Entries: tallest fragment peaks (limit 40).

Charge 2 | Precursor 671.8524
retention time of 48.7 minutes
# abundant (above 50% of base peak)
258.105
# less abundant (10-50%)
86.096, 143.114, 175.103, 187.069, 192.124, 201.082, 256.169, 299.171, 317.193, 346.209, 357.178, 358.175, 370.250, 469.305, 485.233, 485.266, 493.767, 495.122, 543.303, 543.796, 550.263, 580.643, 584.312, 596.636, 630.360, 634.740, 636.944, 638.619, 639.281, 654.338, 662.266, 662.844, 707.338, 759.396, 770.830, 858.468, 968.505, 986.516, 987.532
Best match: DAAVQVELAEAAR 0.99
PTMs: none; Molecular formula: C56H95N17O21; Calculated monoisotopic mass: 1341.6888 Da; Share of listed intensity explained: 52%; Backbone bonds with an ion: 7 of 12; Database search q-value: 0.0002
Interpreted peaks: {"immonium L/I": 86.10, "b2": 187.07, "b3": 258.11, "int. AVQ": 299.17, "y3": 317.19, "b4": 357.18, "b5": 485.23, "y9^2": 493.77, "y10^2": 543.30, "b6": 584.31, "y6": 630.36, "precursor-H2O^2": 662.84, "y7": 759.40, "y8": 858.47, "y9-H2O": 968.51, "y9": 986.52}

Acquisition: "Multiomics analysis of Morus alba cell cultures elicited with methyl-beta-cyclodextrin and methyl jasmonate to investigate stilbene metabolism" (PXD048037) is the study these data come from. Organism of origin: Morus alba. Sample details: material: suspension culture cells; extract: total protein, phenol extraction, tryptic digest; time: 48 h. Peptides were produced with trypsin as the protease. The peptide ions were fragmented by CID; the mass spectrometer was 6550 iFunnel Q-TOF LC/MS.